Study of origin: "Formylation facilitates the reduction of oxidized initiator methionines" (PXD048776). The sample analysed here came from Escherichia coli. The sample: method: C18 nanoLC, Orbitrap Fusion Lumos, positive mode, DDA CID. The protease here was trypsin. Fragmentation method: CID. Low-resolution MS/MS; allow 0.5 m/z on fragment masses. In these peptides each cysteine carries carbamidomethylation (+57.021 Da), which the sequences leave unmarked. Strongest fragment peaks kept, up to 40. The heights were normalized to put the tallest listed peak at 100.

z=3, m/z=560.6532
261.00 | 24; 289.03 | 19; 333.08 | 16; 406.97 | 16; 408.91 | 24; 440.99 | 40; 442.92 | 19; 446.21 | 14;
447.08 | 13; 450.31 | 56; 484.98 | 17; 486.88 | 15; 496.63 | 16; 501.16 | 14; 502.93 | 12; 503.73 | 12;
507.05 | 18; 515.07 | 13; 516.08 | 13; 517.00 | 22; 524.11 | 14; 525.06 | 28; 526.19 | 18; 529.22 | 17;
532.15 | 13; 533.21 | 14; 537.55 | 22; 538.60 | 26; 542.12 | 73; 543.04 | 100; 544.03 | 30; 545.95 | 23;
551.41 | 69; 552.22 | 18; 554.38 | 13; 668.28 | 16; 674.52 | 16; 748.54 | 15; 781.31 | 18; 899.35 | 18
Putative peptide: ALANALNIPLDQLSAR [0.90]
Mass error: +0.7 ppm; Backbone bonds with an ion: 7 of 15; From protein: Peptidoglycan D,D-transpeptidase FtsI (ftsI, P0AD69)
Fragment ions: [(450.31, "y8(2+)"), (440.99, "b5"), (899.35, "y8"), (781.31, "b8"), (674.52, "b13(2+)"), (333.08, "y3"), (668.28, "b7"), (496.63, "b10(2+)"), (748.54, "y14(2+)"), (446.21, "y4")]